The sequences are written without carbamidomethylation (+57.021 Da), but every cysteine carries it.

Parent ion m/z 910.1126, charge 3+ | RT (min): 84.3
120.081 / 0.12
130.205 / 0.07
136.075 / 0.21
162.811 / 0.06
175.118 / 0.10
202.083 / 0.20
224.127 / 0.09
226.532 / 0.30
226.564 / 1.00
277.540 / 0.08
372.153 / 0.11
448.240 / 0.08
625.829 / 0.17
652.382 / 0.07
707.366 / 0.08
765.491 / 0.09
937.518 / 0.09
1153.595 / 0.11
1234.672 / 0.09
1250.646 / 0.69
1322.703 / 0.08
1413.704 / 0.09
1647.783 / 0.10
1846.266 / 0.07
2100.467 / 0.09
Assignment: NSTSLTFSSGVSFYPSEGDIQHVLR
Chance of being right: 90%
Mods: none | Precursor error: +0.7 ppm | Explained intensity: 51% | Cleavages seen: 8 of 24 | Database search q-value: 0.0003 | Neutral mass: 2727.316 Da | Residues the ladder does not order: N1-S2, T3-V11, S12-F13, S16-E17, G18-I20, Q21-L24
Explained peaks: imm F 120.081 | imm Y 136.075 | y1+ 175.118 | b2+ 202.083 | b4-H2O+ 372.153 | y11++ 625.829 | y5+ 652.382 | y12++ 707.366 | y8+ 937.518 | y10+ 1153.595 | y11+ 1250.646 | y12+ 1413.704 | y14+ 1647.783

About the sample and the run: Sample source (organism): Fervidobacterium changbaicum. Recorded for this sample: strain: CBS-1; genome: CP026721. The enzyme used for digestion was trypsin. Instrument: Orbitrap Exploris 480.